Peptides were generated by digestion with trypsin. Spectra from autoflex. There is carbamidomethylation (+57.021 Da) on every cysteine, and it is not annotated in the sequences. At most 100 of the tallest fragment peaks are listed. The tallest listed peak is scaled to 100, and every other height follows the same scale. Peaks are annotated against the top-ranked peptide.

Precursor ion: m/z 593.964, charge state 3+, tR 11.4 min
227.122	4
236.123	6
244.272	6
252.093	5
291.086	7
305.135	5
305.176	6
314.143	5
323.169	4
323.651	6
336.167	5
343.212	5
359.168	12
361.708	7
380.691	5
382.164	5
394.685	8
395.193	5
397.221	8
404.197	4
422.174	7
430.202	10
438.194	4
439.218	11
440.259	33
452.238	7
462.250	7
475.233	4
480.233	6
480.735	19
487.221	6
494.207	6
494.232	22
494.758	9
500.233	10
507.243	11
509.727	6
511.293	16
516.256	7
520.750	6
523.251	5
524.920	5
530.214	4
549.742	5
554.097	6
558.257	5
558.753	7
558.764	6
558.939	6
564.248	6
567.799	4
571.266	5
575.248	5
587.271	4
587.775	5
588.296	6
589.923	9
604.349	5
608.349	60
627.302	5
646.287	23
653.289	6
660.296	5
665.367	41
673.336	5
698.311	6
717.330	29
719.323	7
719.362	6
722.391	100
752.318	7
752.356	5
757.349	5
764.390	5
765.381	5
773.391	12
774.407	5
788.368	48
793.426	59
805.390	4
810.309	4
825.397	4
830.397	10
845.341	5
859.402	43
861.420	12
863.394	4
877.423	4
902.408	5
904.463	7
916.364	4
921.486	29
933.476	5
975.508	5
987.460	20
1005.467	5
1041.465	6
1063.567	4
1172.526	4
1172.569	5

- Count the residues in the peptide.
  Residues: 20.

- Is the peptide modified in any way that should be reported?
  No modification to report.

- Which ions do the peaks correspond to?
  y3 = 343.212, y4 = 440.259, y5 = 511.293, y6 = 608.349, y7 = 665.367, y8 = 722.391, y8++ = 361.708, y9 = 793.426, y9++ = 397.221, y10 = 921.486, y12 = 1063.567, y13++ = 567.799, y18++ = 773.391, b6 = 575.248, b7 = 646.287, b7++ = 323.651, b8 = 717.330, b8++ = 359.168, b9 = 788.368, b9++ = 394.685, b10 = 859.402, b10++ = 430.202, b11 = 987.460, b11++ = 494.232, b13++ = 558.257, b14 = 1172.526, y10-NH3 = 904.463, y11-NH3 = 975.508, y18-H2O++ = 764.390, b5-H2O = 500.233, b12-NH3 = 1041.465, b12-H2O++ = 520.750, b13-NH3++ = 549.742, parent-NH3+++ = 588.296, internal QAGG = 314.143, internal GPAP = 323.169, b13++ iso1 = 558.764

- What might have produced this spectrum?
  PHPGEGAAAAQAGGPAPPAR - 99%

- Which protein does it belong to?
  Coatomer subunit zeta-2 (COPZ2, Q9P299), residues 10 to 29.

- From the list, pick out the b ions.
  b6, b7, b8, b9, b10, b11, b13 and b14.

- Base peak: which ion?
  The ion at m/z 722.391 is y8, corresponding to the last 8 residues (GGPAPPAR), charge 1+.

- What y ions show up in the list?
  y3, y4, y5, y6, y7, y8, y9, y10, y12, y13 and y18.